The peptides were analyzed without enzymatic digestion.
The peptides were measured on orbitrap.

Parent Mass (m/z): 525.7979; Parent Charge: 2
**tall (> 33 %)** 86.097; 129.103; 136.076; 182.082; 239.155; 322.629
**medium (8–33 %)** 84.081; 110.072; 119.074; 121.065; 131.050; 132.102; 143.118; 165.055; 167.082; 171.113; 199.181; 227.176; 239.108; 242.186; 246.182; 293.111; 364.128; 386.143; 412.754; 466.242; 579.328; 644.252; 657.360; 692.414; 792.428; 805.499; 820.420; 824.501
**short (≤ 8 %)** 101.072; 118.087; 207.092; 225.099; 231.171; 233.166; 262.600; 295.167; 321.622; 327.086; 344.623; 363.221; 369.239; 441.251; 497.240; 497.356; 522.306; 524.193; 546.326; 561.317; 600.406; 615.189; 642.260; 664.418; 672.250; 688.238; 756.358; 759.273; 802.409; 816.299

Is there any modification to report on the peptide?
No reportable modification.

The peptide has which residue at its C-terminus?
Leucine or isoleucine, L/I.

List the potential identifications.
KLTEGQYVL
Reliability: confident
Could also be: none found

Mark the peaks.
84.081 [immonium K-NH3], 86.097 [immonium L/I], 101.072 [immonium Q], 132.102 [y1], 136.076 [immonium Y], 231.171 [y2], 242.186 [b2], 657.360 [b6], 792.428 [a7], 802.409 [b7-H2O], 820.420 [b7]
Likely co-fragmented peptide: LLSHAGILKV, 2+, precursor 525.84. Ions: 118.087 [y1], 227.176 [b2], 246.182 [y2], 522.306 [b5], 579.328 [b6], 600.406 [y6], 692.414 [b7], 805.499 [b8], 824.501 [y8]